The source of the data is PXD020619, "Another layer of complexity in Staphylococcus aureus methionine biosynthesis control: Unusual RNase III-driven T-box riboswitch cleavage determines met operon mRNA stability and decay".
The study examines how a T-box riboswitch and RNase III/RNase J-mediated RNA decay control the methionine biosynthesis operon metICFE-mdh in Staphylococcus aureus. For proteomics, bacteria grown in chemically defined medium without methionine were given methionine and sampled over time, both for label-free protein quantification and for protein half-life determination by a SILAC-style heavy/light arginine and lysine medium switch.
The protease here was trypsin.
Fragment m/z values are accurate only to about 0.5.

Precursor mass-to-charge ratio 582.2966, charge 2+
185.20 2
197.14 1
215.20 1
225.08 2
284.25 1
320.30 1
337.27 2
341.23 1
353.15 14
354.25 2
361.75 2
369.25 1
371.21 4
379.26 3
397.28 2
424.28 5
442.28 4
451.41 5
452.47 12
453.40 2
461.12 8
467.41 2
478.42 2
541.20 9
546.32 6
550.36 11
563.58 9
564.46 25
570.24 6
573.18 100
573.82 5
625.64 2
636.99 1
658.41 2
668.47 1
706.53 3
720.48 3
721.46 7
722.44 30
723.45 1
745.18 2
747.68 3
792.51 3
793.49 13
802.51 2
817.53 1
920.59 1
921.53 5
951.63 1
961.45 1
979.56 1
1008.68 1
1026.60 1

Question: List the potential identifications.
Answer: EIQAPM[Oxidation]VGHR[Label:13C(6)15N(4)] (99%)

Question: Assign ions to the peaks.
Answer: y1 = 185.20 | b2-18 = 225.08 | b3-18 = 353.15 | y6(2+) = 361.75 | b3 = 371.21 | y3 = 379.26 | b4-18 = 424.28 | b4 = 442.28 | precursor-18(2+) = 573.18 | a6 = 658.41 | y6 = 722.44 | y6 13C = 723.45 | y7 = 793.49 | y8 = 921.53 | b9 = 979.56

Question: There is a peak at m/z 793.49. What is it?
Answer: m/z 793.49, ion y7, the last 7 residues (APMVGHR), charge 1+.